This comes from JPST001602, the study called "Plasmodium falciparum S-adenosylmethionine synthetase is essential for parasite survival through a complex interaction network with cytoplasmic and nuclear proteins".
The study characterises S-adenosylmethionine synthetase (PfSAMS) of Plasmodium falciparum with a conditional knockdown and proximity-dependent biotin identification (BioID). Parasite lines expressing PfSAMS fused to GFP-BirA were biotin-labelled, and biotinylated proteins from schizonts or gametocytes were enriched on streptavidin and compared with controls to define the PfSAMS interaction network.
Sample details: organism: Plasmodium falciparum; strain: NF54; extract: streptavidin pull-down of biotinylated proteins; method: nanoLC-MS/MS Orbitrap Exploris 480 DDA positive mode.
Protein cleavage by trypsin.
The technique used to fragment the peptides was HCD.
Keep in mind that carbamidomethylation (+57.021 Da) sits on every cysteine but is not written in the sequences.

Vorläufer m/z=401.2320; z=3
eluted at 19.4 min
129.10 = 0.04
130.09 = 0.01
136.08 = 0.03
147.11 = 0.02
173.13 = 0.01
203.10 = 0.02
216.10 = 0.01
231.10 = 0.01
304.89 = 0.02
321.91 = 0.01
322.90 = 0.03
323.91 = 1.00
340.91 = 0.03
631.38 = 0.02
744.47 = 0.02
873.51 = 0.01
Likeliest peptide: INTELENIKK, 90%
Modifications: none
Calculated mass: 1200.6714 Da
Error: +2.3 ppm
Precursor neutral mass: 1200.674 Da
Residues whose order the peaks leave open: I1-T3, E6-K9
Peak assignments:
147.11: y1
631.38: y5
744.47: y6
873.51: y7
129.10: y1-H2O
130.09: y1-NH3